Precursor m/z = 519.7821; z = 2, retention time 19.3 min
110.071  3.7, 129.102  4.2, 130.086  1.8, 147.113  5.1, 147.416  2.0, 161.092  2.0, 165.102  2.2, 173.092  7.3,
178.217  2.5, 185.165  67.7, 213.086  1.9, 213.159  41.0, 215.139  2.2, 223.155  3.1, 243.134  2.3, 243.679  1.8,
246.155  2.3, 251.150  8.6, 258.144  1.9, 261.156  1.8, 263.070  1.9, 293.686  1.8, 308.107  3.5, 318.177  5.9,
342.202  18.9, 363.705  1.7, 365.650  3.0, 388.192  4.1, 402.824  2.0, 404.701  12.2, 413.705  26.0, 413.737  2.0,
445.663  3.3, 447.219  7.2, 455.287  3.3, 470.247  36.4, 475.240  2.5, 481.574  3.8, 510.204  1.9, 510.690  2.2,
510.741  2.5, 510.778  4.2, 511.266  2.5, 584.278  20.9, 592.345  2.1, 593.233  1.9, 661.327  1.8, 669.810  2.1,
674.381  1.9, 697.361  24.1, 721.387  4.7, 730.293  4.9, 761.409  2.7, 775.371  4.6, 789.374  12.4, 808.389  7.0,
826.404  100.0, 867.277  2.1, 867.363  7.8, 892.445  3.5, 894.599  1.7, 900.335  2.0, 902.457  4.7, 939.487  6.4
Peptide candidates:
* VIEIHEGNK (0.99)
Modified residues: none; Elemental formula: C45H75N13O15; Error: -0.9 ppm; Observed mass: 1037.550 Da
Peak labels: 147.113 [y1 +K], 261.156 [y2 +N], 318.177 [y3 +G], 447.219 [y4 +E], 584.278 [y5 +H], 697.361 [y6 +I], 826.404 [y7 +E], 413.705 [y7++], 939.487 [y8 +I], 470.247 [y8++], 213.159 [b2 +VI], 342.202 [b3 +E], 455.287 [b4 +I], 592.345 [b5 +H], 721.387 [b6 +E], 892.445 [b8 +GN], 129.102 [y1-H2O], 130.086 [y1-NH3], 808.389 [y7-H2O], 404.701 [y7-H2O++], 185.165 [a2], 510.778 [parent-H2O++], 511.266 [parent-NH3++], 215.139 [int. IE-CO], 223.155 [int. IH-CO], 243.134 [int. IE], 251.150 [int. IH], 110.071 [Imm-H]

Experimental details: Conditions of this sample: run type: standard. The spectra were recorded with HCD fragmentation. Source: synthetic peptides.